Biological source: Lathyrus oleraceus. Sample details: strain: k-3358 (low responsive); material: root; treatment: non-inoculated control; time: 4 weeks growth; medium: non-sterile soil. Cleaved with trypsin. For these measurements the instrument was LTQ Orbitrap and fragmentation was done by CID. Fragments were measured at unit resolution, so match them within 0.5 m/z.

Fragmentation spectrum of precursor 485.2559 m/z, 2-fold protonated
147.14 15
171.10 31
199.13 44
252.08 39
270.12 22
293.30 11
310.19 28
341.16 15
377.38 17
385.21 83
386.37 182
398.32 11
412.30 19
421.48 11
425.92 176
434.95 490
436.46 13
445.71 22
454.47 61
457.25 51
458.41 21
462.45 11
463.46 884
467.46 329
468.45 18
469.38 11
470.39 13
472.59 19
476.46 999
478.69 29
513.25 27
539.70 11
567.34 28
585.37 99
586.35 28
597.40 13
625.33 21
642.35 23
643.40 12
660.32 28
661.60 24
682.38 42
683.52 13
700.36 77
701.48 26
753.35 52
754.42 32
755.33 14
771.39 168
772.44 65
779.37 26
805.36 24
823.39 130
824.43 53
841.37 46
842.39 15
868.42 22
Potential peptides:
* TPADKFYK (confident)
Share of listed intensity explained: 64%
Precursor neutral mass: 968.497 Da
Peak labels: y1 at 147.14; a2 at 171.10; b2 at 199.13; b3-H2O at 252.08; b3 at 270.12; y2 at 310.19; b4 at 385.21; y6++ at 386.37; y7-H2O++ at 425.92; y7++ at 434.95; y3 at 457.25; y3 isotope at 458.41; precursor-H2O++ at 476.46; b5 at 513.25; y4-H2O at 567.34; y4 at 585.37; y4 isotope at 586.35; b6-H2O at 642.35; b6 at 660.32; y5-H2O at 682.38; y5-H2O isotope at 683.52; y5 at 700.36; y5 isotope at 701.48; y6-H2O at 753.35; y6 at 771.39; y6 isotope at 772.44; b7-H2O at 805.36; b7 at 823.39; b7 isotope at 824.43; y7 at 868.42